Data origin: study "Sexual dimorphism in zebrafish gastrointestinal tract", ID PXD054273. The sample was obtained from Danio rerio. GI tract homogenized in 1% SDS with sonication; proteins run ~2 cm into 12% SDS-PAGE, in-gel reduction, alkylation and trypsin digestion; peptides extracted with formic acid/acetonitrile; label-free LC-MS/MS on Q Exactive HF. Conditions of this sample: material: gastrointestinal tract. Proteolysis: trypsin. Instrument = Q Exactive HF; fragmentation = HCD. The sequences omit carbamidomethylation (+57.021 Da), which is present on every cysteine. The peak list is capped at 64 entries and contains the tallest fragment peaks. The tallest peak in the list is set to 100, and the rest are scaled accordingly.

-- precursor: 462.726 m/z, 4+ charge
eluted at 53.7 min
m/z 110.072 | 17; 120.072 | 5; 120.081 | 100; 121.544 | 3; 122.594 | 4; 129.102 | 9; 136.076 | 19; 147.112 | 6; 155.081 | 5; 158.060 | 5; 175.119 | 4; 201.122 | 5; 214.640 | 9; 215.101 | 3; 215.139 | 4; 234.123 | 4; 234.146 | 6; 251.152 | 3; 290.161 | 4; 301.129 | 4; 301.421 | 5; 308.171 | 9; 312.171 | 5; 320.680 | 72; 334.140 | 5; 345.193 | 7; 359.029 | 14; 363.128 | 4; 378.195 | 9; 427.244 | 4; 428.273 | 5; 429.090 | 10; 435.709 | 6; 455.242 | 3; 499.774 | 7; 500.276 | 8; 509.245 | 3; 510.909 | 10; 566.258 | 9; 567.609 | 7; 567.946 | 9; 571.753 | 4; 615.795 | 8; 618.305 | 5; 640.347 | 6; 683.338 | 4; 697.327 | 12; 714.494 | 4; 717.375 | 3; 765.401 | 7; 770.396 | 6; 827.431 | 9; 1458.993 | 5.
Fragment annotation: y1 175.12, y3 428.27, y3++ 214.64, y5 640.35, y5++ 320.68, y6++ 378.20, y7++ 435.71, y8++ 509.25, y9++ 566.26, y10++ 615.80, y11++ 697.33, y12+++ 510.91, y14+++ 567.61, b4 455.24, b5 618.31, b6 717.38, y5-NH3++ 312.17, a4 427.24, int(LH) 251.15, int(HY) 301.13, int(GLH) 308.17, immonium H 110.07, immonium F 120.08, immonium Y 136.08, y14+++ iso1 567.95
Ranked matches:
* FGLHYVNFDDPDRPR (99%)
Modified residues: none
Theoretical neutral mass: 1846.8751 Da
Share of listed intensity explained: 68%
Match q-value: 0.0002
Observed mass: 1846.875 Da
Order not shown by the fragments: G2-L3, P11-D12, R13-P14